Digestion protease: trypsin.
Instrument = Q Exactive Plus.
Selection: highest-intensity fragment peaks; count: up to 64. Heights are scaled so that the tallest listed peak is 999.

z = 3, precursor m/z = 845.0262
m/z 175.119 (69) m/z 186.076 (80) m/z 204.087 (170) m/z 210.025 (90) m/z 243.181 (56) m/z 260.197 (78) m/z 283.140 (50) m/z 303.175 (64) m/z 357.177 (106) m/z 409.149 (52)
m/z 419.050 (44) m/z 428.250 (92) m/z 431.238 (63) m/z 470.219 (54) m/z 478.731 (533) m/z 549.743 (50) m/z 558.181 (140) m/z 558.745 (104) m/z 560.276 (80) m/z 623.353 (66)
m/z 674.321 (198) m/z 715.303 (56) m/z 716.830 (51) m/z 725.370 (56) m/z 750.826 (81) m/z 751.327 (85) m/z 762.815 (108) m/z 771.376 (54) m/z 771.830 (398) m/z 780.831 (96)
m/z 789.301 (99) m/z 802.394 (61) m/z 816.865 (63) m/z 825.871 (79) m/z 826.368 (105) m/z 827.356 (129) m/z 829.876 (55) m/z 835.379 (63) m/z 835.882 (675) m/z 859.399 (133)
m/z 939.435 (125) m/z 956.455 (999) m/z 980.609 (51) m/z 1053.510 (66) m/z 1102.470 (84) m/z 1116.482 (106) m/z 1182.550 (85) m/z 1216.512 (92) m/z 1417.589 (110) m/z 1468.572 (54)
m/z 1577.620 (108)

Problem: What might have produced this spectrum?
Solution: VKAEPMDTDDNSNC[+57.0215]PGQNEQQR
Conf.: secure

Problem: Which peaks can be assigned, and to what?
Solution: 175.12 = y1; 283.14 = internal PGQ; 303.18 = y2; 428.25 = b4; 431.24 = y3; 470.22 = y8-NH3++; 478.73 = y8++; 549.74 = y9-H2O++; 558.75 = y9++; 560.28 = y4; 674.32 = y5; 771.38 = b7; 859.40 = y7; 939.44 = y8-NH3; 956.46 = y8; 1102.47 = b10; 1116.48 = y9; 1216.51 = b11; 1417.59 = b13; 1577.62 = b14

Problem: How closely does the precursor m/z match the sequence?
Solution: The error is -1.5 ppm, given a calculated m/z of 845.0275.

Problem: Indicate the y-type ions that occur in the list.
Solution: y1, y2, y3, y4, y5, y7, y8 and y9.

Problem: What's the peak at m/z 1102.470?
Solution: The ion b10 accounts for m/z 1102.470: the first 10 residues (VKAEPMDTDD), charge 1+.